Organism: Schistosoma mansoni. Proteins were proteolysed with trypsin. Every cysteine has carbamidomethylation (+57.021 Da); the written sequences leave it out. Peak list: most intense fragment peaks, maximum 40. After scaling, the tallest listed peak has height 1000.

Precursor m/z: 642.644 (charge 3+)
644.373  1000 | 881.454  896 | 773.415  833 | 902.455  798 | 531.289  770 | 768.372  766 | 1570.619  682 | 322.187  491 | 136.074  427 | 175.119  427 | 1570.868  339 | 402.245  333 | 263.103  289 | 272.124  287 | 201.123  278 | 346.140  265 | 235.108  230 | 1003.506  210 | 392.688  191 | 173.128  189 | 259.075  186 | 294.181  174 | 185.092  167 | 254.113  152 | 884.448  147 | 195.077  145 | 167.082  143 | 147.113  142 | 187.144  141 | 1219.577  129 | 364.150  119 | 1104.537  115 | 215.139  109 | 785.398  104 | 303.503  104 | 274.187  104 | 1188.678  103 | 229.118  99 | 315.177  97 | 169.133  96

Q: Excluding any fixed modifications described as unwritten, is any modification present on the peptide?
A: No modification to report.

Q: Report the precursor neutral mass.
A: It is 1924.910 Da, since (m/z − 1.00728) × 3 gives that value.

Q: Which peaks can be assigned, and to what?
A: 173.128 = int. TV-CO | 175.119 = y(1) | 201.123 = int. TV | 235.108 = a(2) | 263.103 = b(2) | 274.187 = y(2) | 346.140 = b(3)-H2O | 364.150 = b(3) | 402.245 = y(3) | 531.289 = y(4) | 644.373 = y(5) | 773.415 = y(6) | 884.448 = y(7)-H2O | 902.455 = y(7) | 1003.506 = y(8) | 1219.577 = y(10)

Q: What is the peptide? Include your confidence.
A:
* FDTVLMDTTEELEQVR (very strong, 99%)

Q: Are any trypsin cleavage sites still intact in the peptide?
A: It has none.

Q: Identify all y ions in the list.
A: y1, y2, y3, y4, y5, y6, y7, y8 and y10.

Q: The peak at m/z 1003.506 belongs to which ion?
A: m/z 1003.506 corresponds to y(8), i.e. the last 8 residues (TEELEQVR), charge 1+.

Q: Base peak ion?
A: mz=644.373; ion=y(5); description=the last 5 residues (LEQVR), charge 1+